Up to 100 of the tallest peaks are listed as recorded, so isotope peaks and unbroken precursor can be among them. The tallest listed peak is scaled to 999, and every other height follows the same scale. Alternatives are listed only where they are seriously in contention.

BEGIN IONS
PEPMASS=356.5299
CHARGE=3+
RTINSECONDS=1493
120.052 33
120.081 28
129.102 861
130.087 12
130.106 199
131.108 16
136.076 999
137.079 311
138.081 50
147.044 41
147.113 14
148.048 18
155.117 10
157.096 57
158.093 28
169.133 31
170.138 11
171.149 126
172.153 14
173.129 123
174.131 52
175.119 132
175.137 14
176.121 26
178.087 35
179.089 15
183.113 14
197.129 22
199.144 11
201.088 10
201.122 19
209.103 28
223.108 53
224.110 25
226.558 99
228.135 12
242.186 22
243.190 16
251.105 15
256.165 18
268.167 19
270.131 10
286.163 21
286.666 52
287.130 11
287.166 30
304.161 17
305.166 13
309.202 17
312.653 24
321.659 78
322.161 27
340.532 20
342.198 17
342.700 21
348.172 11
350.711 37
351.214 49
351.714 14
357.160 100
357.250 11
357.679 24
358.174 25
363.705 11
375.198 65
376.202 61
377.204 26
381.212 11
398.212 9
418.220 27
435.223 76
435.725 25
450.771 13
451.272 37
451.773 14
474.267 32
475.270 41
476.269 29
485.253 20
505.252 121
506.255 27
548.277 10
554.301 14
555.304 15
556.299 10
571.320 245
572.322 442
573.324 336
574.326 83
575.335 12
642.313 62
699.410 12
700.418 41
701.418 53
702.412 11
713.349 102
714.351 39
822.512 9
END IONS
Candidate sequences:
  VVGVAHSGWR - 0.99
Modifications: none
Elemental formula: C48H74N16O12
Intensity explained: 15%
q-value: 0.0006
Residues the ladder does not order: G8-W9
Fragment assignments: 158.093 = y1-NH3+, 171.149 = a2+, 172.153 = a2+ isotope, 175.119 = y1+, 176.121 = y1+ isotope, 199.144 = b2+, 256.165 = b3+, 312.653 = y5-H2O++, 321.659 = y5++, 322.161 = y5++ isotope, 348.172 = y6-H2O++, 418.220 = y3+, 435.223 = y8++, 435.725 = y8++ isotope, 505.252 = y4+, 506.255 = y4+ isotope, 642.313 = y5+, 713.349 = y6+, 714.351 = y6+ isotope

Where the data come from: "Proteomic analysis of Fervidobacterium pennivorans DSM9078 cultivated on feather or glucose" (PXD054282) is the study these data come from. Sample organism: Fervidobacterium pennivorans DSM 9078. Recorded for this sample: strain: DSM 9078; genome: CP003260. The proteins had been digested by trypsin. Data acquired on Orbitrap Exploris 480.